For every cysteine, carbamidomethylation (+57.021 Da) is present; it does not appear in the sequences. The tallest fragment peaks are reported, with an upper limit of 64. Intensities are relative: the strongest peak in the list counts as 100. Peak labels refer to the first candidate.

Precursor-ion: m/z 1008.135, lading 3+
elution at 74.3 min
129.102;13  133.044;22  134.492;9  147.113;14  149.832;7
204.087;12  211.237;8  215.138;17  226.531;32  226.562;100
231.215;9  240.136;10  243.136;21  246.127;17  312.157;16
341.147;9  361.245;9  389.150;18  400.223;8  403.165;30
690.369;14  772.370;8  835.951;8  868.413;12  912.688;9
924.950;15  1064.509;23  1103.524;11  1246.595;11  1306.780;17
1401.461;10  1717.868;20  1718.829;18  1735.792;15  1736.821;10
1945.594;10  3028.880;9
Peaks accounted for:
y1	147.113
y3	361.245
y6	690.369
y16	1735.792
y16++	868.413
y17++	924.950
y21++	1103.524
b2	243.136
b3	403.165
y1-H2O	129.102
a2	215.138
int(CID)	389.150
imm C(cam)	133.044
What it could be:
#1 LECIDWTGAQIGNNDSSDDIKDVDLTK (0.90)
Modifications: only the fixed ones; Calculated monoisotopic mass: 3021.3873 Da; Bonds covered: 8 of 26; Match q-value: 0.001; Residues whose order the peaks leave open: L1-E2, I4-W6, T7-Q10, G12-K21, D22-D24, L25-T26

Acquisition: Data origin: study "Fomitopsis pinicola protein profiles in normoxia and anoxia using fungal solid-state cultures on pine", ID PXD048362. The origin of the sample is Fomitopsis pinicola. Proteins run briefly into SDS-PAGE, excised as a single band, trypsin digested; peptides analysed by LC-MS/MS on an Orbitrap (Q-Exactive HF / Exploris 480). The enzyme used for digestion was trypsin. Mass spectrometer: Orbitrap Exploris 480.